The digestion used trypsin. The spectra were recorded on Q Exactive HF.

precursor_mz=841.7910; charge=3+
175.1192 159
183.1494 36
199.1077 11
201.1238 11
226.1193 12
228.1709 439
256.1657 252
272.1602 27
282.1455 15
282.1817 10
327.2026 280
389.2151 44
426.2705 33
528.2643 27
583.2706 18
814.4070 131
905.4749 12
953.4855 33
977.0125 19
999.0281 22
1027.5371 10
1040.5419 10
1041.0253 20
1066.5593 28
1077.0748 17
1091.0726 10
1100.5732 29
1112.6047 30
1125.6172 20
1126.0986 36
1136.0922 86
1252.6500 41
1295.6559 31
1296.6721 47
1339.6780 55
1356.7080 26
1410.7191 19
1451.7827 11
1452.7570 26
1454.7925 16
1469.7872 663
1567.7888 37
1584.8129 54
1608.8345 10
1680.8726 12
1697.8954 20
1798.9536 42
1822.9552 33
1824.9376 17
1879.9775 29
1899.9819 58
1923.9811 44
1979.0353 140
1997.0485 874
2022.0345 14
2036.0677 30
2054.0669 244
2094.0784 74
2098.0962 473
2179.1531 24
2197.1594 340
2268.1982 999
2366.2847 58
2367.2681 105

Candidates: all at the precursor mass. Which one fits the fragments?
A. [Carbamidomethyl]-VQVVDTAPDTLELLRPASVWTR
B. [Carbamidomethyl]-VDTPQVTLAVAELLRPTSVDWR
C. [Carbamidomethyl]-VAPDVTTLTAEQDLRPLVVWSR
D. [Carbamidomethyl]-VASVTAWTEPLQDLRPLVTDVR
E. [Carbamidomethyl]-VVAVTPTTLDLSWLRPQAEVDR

[Carbamidomethyl]-VVAVTPTTLDLSWLRPQAEVDR (E). In terms of matched b and y ions, the counts are 2 for A, 2 for B, 2 for C, 3 for D and 18 for E.

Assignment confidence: 85%
Fragment matches:
175.1192,y1
389.2151,y3
814.4070,y7
1356.7080,y11
1469.7872,y12
1584.8129,y13
1697.8954,y14
1798.9536,y15
1899.9819,y16
1997.0485,y17
999.0281,y17++
2098.0962,y18
2197.1594,y19
2268.1982,y20
2367.2681,y21
256.1657,b2
327.2026,b3
426.2705,b4
953.4855,y8-NH3
1066.5593,y9-NH3
1252.6500,y10-NH3
1339.6780,y11-NH3
1451.7827,y12-H2O
1452.7570,y12-NH3
1567.7888,y13-NH3
1680.8726,y14-NH3
1979.0353,y17-H2O
1040.5419,y18-H2O++
2179.1531,y19-H2O
1126.0986,y20-NH3++
228.1709,a2
199.1077,internal TP
201.1238,internal VT
226.1193,internal PQ
272.1602,internal AVT
528.2643,internal PTTLD